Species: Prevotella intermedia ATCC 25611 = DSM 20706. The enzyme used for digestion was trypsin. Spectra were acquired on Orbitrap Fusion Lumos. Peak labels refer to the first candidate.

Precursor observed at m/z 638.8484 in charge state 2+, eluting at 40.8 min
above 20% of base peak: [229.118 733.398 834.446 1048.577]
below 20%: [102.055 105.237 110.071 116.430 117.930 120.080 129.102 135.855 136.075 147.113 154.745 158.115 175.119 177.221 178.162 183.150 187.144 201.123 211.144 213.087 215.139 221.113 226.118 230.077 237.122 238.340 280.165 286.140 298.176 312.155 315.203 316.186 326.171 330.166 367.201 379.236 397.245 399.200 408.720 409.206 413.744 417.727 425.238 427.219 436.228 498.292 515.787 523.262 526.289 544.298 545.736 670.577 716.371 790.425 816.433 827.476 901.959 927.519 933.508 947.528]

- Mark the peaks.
  175.12 y1 +R, 436.23 y3 +FN, 523.26 y4 +S, 733.40 y6 +PI, 367.20 y6 2+, 834.45 y7 +T, 417.73 y7 2+, 947.53 y8 +L, 1048.58 y9 +T, 229.12 b2 +VE, 330.17 b3 +T, 544.30 b5 +LT, 716.37 y6-NH3, 816.43 y7-H2O, 408.72 y7-H2O 2+, 515.79 y9-H2O 2+, 312.16 b3-H2O, 425.24 b4-H2O, 526.29 b5-H2O, 201.12 a2, 183.15 PI-CO internal, 187.14 TL-CO internal, 211.14 PI internal, 215.14 TL internal, 280.17 PIS-H2O internal, 298.18 PIS internal, 316.19 TLT internal, 102.06 E immonium, 120.08 F immonium

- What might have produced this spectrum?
  VETLTPISFNR
Match probability: 99%